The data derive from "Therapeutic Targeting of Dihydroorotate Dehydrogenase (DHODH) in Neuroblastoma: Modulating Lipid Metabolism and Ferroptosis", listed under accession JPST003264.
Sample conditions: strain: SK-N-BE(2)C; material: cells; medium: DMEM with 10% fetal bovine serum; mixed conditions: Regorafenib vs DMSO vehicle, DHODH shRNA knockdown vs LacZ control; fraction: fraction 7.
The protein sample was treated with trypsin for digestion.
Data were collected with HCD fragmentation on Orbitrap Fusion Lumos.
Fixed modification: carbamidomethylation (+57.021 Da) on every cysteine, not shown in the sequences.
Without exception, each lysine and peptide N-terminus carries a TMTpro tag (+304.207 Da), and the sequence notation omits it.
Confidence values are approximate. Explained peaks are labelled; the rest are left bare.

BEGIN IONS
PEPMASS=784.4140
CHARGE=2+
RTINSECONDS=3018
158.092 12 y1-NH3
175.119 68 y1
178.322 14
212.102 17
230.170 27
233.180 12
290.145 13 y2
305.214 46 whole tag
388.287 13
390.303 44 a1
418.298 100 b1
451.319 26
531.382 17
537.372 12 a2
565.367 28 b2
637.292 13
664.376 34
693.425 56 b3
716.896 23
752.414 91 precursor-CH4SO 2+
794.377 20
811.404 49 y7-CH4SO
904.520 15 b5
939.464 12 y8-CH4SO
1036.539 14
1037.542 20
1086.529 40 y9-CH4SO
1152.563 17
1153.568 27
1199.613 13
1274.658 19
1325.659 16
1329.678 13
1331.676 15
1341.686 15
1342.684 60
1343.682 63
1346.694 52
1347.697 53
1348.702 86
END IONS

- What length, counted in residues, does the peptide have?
  The peptide has 10 residues.

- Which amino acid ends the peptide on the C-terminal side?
  Arginine, R.

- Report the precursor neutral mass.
  Evaluating 2 × (m/z − 1.00728) gives 1566.813 Da.

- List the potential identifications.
    LFQPNLNM(+15.99)DR, 0.99

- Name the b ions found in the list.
  b1, b2, b3 and b5.

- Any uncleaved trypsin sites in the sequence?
  Zero missed sites.